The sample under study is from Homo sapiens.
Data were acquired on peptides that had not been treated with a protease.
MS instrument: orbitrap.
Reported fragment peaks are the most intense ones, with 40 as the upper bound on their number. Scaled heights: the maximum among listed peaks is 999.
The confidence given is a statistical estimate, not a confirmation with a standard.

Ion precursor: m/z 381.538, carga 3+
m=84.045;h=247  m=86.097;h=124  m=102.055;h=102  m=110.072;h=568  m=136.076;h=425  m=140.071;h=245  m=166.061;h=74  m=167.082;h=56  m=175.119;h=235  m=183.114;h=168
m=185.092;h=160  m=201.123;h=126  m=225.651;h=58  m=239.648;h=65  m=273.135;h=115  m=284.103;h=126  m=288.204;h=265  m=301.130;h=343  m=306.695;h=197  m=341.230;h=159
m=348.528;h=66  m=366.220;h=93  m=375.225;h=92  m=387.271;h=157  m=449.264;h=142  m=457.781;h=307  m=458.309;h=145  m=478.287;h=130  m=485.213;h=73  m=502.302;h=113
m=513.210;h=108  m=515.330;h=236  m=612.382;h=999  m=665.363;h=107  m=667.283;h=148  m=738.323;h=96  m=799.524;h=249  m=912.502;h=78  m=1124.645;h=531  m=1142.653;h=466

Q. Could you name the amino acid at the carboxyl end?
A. R, that is, arginine.

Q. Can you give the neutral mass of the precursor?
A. Multiplying (m/z − 1.00728) by 3 gives a neutral mass of 1141.592 Da.

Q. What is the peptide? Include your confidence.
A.
  ETYHPGAVIR (99%)

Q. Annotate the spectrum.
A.
E-18 immonium: 84.05
L/I immonium: 86.10
a1: 102.06
H immonium: 110.07
Y immonium: 136.08
y1: 175.12
int YH-28: 273.14
y2: 288.20
int YH: 301.13
y6^2: 306.70
y7^2: 375.23
y3: 387.27
y4: 458.31
b4-18: 513.21
y5: 515.33
y6: 612.38
b6-18: 667.28
b7-18: 738.32
y8: 912.50
Looks chimeric with: RLAHYIDRV (3+), giving b3 341.23, b4 478.29, y4 502.30, y5 665.36